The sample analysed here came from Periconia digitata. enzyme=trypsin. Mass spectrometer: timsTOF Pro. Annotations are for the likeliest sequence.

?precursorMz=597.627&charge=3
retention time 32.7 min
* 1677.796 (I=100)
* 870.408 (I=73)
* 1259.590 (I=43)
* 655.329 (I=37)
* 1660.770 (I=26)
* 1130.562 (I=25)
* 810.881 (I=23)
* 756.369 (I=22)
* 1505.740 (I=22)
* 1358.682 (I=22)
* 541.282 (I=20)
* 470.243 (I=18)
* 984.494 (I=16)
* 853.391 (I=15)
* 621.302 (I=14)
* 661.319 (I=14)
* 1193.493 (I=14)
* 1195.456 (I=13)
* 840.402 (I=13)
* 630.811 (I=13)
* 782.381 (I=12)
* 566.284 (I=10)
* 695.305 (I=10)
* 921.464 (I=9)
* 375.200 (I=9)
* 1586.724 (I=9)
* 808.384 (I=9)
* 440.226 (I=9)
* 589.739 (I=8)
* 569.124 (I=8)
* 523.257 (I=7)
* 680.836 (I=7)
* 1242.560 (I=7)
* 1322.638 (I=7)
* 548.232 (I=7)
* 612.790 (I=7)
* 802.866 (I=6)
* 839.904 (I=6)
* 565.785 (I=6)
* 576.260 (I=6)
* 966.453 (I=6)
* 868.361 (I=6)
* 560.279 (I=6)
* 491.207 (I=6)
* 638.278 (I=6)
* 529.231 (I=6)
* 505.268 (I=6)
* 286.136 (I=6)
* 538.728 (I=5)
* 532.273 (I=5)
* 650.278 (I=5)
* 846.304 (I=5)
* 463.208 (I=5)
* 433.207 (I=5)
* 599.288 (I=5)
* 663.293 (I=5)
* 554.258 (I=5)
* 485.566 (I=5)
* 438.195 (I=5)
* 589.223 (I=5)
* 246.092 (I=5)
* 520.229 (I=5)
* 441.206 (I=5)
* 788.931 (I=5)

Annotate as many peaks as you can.
y4 470.24
y5 +A 541.28
y6 +N 655.33
y7 +T 756.37
y8 +N 870.41
y10 +FL 1130.56
y10 2+ 565.79
y11 +E 1259.59
y12 +V 1358.68
y13 +F 1505.74
y14 2+ +D 810.88
y15 +G 1677.80
b3 +IGD 286.14
b4 +F 433.21
b5 +V 532.27
b6 +E 661.32
b7 +F 808.38
b8 +L 921.46
y8-NH3 853.39
y9-NH3 966.45
y11-NH3 1242.56
y11-H2O 2+ 621.30
y15-NH3 1660.77
int. FLN 375.20
int. DFVE 491.21

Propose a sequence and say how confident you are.
IGDFVEFLNTNAGTHR
Estimated probability: 0.99

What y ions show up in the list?
y4, y5, y6, y7, y8, y10, y11, y12, y13, y14 and y15.

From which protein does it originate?
protein disulfide-isomerase (PDIGIT_LOCUS14440, A0A9W4UUL9), residues 302 to 317.

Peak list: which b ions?
b3, b4, b5, b6, b7 and b8.